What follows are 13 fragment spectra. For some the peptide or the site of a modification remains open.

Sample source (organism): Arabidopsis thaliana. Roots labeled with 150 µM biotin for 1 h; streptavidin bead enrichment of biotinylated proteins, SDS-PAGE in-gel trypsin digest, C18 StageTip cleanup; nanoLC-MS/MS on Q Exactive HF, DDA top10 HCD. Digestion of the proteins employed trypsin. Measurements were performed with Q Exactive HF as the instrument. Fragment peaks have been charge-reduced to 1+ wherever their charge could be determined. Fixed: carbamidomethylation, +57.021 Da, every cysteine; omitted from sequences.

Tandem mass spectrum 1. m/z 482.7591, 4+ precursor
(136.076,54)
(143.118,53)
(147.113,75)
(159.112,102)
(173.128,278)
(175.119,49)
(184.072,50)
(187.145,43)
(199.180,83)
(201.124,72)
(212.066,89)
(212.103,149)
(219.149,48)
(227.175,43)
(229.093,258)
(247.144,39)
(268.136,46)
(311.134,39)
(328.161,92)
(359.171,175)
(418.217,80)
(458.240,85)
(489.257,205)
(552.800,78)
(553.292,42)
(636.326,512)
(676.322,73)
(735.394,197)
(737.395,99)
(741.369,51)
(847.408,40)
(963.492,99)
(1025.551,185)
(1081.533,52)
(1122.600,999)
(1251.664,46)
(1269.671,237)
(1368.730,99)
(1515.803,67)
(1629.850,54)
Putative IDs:
* SLPNFVFPGGVRPSHTSK via the M+1 peak, 85%
* anything else, 15%
Bond coverage: 8 of 17 | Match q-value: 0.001 | Residues whose order the peaks leave open: S1-L2, F5-V6, G9-P13, S14-S17
Peak assignments: 147.113 y1, 173.128 a2, 201.124 b2, 212.103 int(PN), 219.149 int(FV-CO), 247.144 int(FV), 359.171 int(PNF), 458.240 int(PNFV), 552.800 y11-H2O++, 553.292 y11-NH3++, 1025.551 y10, 1122.600 y11, 1251.664 y12-H2O, 1269.671 y12, 1368.730 b13, 1515.803 y14, 1629.850 y15

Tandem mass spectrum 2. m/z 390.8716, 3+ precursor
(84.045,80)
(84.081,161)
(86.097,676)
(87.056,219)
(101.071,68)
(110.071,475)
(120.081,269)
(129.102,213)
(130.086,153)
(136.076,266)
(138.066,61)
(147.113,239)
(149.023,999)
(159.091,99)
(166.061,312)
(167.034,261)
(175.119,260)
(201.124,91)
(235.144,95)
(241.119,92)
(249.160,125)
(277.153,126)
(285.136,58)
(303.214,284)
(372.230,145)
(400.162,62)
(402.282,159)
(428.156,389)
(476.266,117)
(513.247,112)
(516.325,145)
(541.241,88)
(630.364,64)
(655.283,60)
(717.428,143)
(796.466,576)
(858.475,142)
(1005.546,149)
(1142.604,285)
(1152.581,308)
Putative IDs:
* [Formyl]-HFDLNNVKR, 90%
Precursor error: -1.0 ppm | Bond coverage: 8 of 8 | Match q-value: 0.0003 | Residues whose order the peaks leave open: none
Peak assignments: 84.081 immonium K-NH3, 86.097 immonium L/I, 87.056 immonium N, 110.071 immonium H, 120.081 immonium F, 138.066 a1, 166.061 b1, 175.119 y1, 285.136 a2, 303.214 y2, 372.230 y6++, 400.162 a3, 402.282 y3, 428.156 b3, 513.247 a4, 516.325 y4, 541.241 b4, 630.364 y5, 655.283 b5, 858.475 y7, 1005.546 y8

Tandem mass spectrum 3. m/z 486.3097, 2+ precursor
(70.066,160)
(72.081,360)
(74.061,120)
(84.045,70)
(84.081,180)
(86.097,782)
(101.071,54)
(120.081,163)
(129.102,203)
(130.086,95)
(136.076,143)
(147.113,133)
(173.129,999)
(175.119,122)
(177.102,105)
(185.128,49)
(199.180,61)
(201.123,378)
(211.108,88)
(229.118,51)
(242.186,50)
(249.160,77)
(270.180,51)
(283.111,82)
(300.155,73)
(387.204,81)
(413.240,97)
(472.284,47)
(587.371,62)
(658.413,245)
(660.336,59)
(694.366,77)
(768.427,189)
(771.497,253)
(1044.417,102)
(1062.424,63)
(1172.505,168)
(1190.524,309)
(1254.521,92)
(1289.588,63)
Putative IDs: none found

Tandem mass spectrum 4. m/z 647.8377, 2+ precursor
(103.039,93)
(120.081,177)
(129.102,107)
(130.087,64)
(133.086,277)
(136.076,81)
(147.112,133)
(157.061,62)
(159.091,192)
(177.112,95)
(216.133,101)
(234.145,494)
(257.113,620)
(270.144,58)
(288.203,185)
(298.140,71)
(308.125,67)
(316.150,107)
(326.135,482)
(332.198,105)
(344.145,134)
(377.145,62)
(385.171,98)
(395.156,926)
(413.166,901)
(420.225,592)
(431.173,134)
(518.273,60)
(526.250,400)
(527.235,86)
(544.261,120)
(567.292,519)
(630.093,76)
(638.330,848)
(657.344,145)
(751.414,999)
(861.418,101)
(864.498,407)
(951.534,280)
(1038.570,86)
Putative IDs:
* [Formyl]-LDSSILAFWSK, 90%
Precursor error: +0.3 ppm | Bond coverage: 9 of 10 | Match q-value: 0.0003 | Residues whose order the peaks leave open: L1-D2
Peak assignments: 120.081 immonium F, 129.102 y1-H2O, 130.087 y1-NH3, 147.112 y1, 159.091 immonium W, 216.133 y2-H2O, 234.145 y2, 257.113 b2, 316.150 a3, 326.135 b3-H2O, 332.198 int(LAF), 344.145 b3, 413.166 b4-H2O, 420.225 y3, 431.173 b4, 518.273 int(LAFW), 526.250 b5-H2O, 544.261 b5, 567.292 y4, 638.330 y5, 657.344 b6, 751.414 y6, 864.498 y7, 951.534 y8, 1038.570 y9

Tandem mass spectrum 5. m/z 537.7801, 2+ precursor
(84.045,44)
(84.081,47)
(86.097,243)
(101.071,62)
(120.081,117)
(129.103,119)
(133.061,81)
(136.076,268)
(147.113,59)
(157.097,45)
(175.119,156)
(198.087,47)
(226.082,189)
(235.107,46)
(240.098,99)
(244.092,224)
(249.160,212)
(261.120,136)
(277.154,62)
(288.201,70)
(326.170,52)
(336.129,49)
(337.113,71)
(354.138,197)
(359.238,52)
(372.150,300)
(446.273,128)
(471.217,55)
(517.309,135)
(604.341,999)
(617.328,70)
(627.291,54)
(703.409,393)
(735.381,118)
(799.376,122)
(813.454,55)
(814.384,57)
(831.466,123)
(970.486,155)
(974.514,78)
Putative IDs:
* N[Deamidated]QQVSASALR, 90%
* NQ[Deamidated]QVSASALR, 5%
Precursor error: -0.8 ppm | Bond coverage: 8 of 9 | Residues whose order the peaks leave open: N1-Q2
Peak assignments, taking the likeliest candidate: 84.045 immonium Q-NH3, 86.097 immonium L/I, 101.071 immonium Q, 175.119 y1, 226.082 b2-H2O, 244.092 b2, 288.201 y2, 354.138 b3-H2O, 359.238 y3, 372.150 b3, 446.273 y4, 471.217 b4, 517.309 y5, 604.341 y6, 703.409 y7, 813.454 y8-H2O, 831.466 y8

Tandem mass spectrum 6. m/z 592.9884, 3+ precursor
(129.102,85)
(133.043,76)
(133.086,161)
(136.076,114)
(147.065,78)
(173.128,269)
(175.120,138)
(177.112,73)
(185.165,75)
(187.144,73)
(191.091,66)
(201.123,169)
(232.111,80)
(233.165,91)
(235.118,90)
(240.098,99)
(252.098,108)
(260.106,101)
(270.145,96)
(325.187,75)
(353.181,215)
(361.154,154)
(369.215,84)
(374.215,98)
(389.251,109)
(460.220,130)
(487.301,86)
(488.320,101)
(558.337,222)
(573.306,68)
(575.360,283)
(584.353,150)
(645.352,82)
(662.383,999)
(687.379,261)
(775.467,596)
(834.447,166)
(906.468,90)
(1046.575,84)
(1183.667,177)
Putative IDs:
* SICVLSAN[Deamidated]GVISSVTLR, 95%
Precursor error: -1.0 ppm | Bond coverage: 10 of 16 | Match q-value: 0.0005 | Residues whose order the peaks leave open: S1-I2, S6-A7, N8-V10, T15-L16
Peak assignments: 133.043 immonium C(cam), 173.128 a2, 175.120 y1, 201.123 b2, 232.111 int(CV-CO), 260.106 int(CV), 361.154 b3, 389.251 y3, 460.220 b4, 488.320 y4, 573.306 b5, 645.352 y6-NH3, 662.383 y6, 775.467 y7, 1046.575 y10

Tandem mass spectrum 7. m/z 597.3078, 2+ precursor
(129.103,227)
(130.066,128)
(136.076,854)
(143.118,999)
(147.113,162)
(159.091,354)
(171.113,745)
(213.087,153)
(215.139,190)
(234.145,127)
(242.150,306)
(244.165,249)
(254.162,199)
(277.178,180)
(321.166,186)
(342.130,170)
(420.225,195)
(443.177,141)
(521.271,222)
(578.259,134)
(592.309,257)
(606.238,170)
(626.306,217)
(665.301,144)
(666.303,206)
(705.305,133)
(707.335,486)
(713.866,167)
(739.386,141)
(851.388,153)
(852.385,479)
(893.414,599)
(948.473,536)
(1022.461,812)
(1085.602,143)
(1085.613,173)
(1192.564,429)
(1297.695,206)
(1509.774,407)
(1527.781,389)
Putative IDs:
* GLAVWSVSGCR via the M+2 peak, 60%
* anything else, 40%
Peak assignments: 143.118 a2, 159.091 immonium W, 171.113 b2, 242.150 b3, 665.301 y6, 666.303 y6 isotope, 851.388 y7, 852.385 y7 isotope

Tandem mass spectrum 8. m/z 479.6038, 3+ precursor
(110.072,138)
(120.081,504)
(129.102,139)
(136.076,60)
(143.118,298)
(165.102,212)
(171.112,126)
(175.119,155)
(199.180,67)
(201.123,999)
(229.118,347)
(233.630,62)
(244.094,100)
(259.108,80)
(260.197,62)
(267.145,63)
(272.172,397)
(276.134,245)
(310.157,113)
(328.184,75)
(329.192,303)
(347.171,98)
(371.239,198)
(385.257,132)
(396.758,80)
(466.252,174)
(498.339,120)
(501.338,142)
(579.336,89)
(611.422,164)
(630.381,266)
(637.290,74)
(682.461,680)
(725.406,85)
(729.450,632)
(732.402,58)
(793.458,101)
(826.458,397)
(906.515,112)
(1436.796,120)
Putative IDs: unidentified

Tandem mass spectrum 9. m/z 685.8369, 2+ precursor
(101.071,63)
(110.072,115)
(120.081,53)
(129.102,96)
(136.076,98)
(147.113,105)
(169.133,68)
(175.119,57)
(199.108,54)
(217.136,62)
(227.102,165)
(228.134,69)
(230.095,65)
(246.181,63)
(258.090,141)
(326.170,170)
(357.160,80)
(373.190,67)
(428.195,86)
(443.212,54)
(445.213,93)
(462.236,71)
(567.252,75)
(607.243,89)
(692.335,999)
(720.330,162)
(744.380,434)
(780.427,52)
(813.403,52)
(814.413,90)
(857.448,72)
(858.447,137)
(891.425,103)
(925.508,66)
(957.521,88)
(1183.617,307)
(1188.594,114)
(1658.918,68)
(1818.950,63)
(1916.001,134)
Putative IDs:
* Q[Ammonia-loss]APSIM[Oxidation]PSAADGVK, 40%
* anything else, 60%
Peak assignments: 129.102 y1-H2O, 147.113 y1, 246.181 y2, 462.236 b5-H2O, 891.425 y9, 1188.594 y12

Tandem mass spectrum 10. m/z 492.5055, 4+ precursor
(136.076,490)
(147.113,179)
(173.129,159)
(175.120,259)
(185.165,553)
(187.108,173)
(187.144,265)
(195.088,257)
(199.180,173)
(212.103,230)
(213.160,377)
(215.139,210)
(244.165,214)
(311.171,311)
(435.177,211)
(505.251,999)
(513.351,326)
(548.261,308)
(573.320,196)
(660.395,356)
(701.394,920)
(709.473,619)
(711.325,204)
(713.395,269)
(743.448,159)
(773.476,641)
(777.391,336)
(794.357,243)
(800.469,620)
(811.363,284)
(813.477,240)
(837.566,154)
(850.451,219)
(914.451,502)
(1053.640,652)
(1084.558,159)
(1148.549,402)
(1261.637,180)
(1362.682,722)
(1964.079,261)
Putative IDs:
* GHPNVVTLYAHGILDM[Oxidation]GR via the M+1 peak, 90%
Bond coverage: 8 of 17 | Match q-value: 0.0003 | Residues whose order the peaks leave open: G1-H2, P3-V5, Y9-A10, G12-G17
Peak assignments: 136.076 immonium Y, 175.120 y1, 195.088 b2, 311.171 int(PNV), 505.251 b5, 713.395 y7-CH4SO, 777.391 y7, 850.451 y8-CH4SO, 914.451 y8, 1084.558 y10-CH4SO, 1148.549 y10, 1261.637 y11, 1362.682 y12

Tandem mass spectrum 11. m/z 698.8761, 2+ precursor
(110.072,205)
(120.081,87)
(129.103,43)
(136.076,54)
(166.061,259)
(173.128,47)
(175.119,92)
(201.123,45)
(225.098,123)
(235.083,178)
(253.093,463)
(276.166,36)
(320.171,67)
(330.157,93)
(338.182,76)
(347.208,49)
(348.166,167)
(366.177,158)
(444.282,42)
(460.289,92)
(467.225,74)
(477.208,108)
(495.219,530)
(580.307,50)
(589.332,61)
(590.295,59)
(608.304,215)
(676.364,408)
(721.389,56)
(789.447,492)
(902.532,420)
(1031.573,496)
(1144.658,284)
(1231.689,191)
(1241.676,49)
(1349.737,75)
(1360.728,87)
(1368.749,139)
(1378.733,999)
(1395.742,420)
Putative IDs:
* [Formyl]-HSLEILSELATR, 90%
Precursor error: +1.3 ppm | Bond coverage: 11 of 11 | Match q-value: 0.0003 | Residues whose order the peaks leave open: none
Peak assignments: 110.072 immonium H, 166.061 b1, 173.128 int(SL-CO), 175.119 y1, 201.123 int(SL), 225.098 a2, 235.083 b2-H2O, 253.093 b2, 276.166 y2, 338.182 a3, 347.208 y3, 348.166 b3-H2O, 366.177 b3, 460.289 y4, 467.225 a4, 477.208 b4-H2O, 495.219 b4, 580.307 a5, 589.332 y5, 590.295 b5-H2O, 608.304 b5, 676.364 y6, 721.389 b6, 789.447 y7, 902.532 y8, 1031.573 y9, 1144.658 y10, 1231.689 y11

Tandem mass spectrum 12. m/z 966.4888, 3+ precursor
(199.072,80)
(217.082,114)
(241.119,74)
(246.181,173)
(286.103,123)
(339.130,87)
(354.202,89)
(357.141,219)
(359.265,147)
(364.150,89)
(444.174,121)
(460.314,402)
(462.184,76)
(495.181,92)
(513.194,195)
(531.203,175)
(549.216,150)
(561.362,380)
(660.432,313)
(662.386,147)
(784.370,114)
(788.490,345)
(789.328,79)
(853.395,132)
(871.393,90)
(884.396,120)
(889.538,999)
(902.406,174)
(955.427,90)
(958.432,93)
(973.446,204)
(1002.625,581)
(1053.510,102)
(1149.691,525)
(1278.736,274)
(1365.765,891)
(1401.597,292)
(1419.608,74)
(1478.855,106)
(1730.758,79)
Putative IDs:
* ESSASSPE[Methyl]LATEESISEFLTQVTTLVK, 90%
Precursor error: +0.2 ppm | Bond coverage: 18 of 26 | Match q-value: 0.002 | Residues whose order the peaks leave open: E1-S2, S3-S5, P7-E8, T11-S14, V26-K27
Peak assignments: 199.072 b2-H2O, 217.082 b2, 241.119 int(PE[Methyl]), 246.181 y2, 286.103 b3-H2O, 354.202 int(PE[Methyl]L), 357.141 b4-H2O, 359.265 y3, 364.150 int(SEF), 444.174 b5-H2O, 460.314 y4, 462.184 b5, 531.203 b6-H2O, 549.216 b6, 561.362 y5, 660.432 y6, 788.490 y7, 789.328 b8, 884.396 b9-H2O, 889.538 y8, 902.406 b9, 973.446 b10, 1002.625 y9, 1149.691 y10, 1278.736 y11, 1365.765 y12, 1401.597 b14-H2O, 1419.608 b14, 1478.855 y13, 1730.758 b17-H2O

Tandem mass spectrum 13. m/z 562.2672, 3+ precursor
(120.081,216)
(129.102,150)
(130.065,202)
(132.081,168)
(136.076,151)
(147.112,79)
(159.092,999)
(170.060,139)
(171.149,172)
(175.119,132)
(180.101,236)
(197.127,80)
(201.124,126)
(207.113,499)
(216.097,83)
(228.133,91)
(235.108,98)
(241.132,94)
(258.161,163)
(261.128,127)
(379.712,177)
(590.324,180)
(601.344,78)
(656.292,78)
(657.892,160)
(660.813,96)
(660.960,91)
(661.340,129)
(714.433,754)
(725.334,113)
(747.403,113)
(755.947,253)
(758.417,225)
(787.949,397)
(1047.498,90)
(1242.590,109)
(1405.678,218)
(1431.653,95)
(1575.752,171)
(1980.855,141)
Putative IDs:
* SFECLNWSIDKER via the M+1 peak, 75%
* anything else, 25%
Peak assignments: 120.081 immonium F, 159.092 immonium W, 175.119 y1, 207.113 a2, 235.108 b2, 747.403 y6